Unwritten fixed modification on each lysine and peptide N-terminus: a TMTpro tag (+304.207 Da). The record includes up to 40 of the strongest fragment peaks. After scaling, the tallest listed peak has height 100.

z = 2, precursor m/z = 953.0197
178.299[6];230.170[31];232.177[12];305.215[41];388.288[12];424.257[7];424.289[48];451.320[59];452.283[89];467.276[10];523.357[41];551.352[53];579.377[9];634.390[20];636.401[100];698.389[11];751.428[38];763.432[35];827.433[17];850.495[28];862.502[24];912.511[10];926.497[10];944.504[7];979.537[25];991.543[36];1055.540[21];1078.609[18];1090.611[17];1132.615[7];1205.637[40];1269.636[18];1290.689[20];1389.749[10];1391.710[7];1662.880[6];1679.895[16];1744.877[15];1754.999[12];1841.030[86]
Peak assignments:
| m/z | ion |
|---|---|
| 451.320 | y1 |
| 579.377 | y2 |
| 636.401 | y3 |
| 751.428 | y4 |
| 850.495 | y5 |
| 979.537 | y6 |
| 1078.609 | y7 |
| 452.283 | b1 |
| 551.352 | b2 |
| 698.389 | b3 |
| 827.433 | b4 |
| 926.497 | b5 |
| 1055.540 | b6 |
| 1269.636 | b8 |
| 1290.689 | y9-CH4SO |
| 1389.749 | y10-CH4SO |
| 634.390 | b3-CH4SO |
| 763.432 | b4-CH4SO |
| 862.502 | b5-CH4SO |
| 991.543 | b6-CH4SO |
| 1090.611 | b7-CH4SO |
| 1205.637 | b8-CH4SO |
| 424.289 | a1 |
| 523.357 | a2 |
| 944.504 | precursor-NH3^2+ |
| 305.215 | cleaved tag |
Leading candidate: FVM[Oxidation]EVEVDGQK (firm)
Molecular formula: C72[13C]14H139N15[15N]4O26S; Error: +2.0 ppm; Share of listed intensity explained: 78%; Backbone bonds with an ion: 10 of 10; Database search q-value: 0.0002; Residues whose order the peaks leave open: none

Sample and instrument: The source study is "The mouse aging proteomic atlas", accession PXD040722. The analysed material came from Mus musculus. The enzyme used for digestion was trypsin. The data come from Orbitrap Fusion Lumos.